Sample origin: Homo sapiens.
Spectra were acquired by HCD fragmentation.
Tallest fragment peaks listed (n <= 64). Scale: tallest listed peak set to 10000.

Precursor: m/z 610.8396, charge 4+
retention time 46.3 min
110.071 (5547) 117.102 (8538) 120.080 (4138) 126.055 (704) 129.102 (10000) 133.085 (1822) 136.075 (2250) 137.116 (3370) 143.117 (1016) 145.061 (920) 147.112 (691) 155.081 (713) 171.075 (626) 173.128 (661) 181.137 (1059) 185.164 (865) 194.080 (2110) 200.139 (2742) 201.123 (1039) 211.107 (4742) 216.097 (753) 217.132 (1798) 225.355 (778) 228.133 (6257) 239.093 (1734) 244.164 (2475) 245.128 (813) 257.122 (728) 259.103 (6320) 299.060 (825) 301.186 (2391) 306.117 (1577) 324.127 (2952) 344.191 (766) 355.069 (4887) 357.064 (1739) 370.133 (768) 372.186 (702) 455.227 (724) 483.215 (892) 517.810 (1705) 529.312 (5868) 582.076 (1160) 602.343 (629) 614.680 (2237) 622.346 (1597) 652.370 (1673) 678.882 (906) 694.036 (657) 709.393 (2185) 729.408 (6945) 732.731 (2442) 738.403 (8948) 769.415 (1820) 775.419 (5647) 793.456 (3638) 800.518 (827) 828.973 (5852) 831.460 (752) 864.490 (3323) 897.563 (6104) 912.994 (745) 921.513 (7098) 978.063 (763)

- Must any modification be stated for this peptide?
  Yes - carbamidomethylation on C19.

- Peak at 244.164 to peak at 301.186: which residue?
  Taking the difference yields 57.022, in agreement with glycine (G), residue mass 57.021.

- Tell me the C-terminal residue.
  Lysine, i.e. K.

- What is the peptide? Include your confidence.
  1. VQSGNINAAKTIADIIRTC[Carbamidomethyl]LGPK | 0.99

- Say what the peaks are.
  - 147.112: y1
- 244.164: y2
- 301.186: y3
- 529.312: y9++
- 622.346: y11++
- 678.882: y12++
- 729.408: y13++
- 793.456: y14++
- 828.973: y15++
- 864.490: y16++
- 921.513: y17++
- 614.680: y17+++
- 978.063: y18++
- 652.370: y18+++
- 709.393: y20+++
- 738.403: y21+++
- 228.133: b2
- 372.186: b4
- 129.102: y1-H2O
- 912.994: y17-NH3++
- 211.107: b2-NH3
- 200.139: a2
- 344.191: a4
- 145.061: SG internal
- 155.081: GP internal
- 216.097: QS internal
- 257.122: NAA internal
- 259.103: SGN internal